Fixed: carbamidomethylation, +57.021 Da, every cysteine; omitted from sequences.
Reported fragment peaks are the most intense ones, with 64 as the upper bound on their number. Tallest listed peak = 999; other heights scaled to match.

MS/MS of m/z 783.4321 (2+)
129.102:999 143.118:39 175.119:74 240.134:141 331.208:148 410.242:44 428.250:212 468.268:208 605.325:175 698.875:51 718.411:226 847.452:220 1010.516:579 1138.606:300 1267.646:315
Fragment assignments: y1 (175.12), y3 (331.21), y4 (468.27), y5 (605.33), y6 (718.41), y7 (847.45), y8 (1010.52), y9 (1138.61), y10 (1267.65), b4 (428.25), b4-H2O (410.24), a2 (143.12)
Likeliest peptide: GLKEKYELHHGVR
Certainty: high
Formula: C70H112N22O19
Matched intensity: 68%
Bonds covered: 9 of 12
Neutral mass: 1564.850 Da

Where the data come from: Biological source: Hyphomicrobium sp. MC8b. Sample details: strain: MC8b; material: cells; medium: mineral minimal medium; time: exponential phase; genome: PRJEB40967. Cleaved with trypsin. Acquisition was done on Q Exactive HF.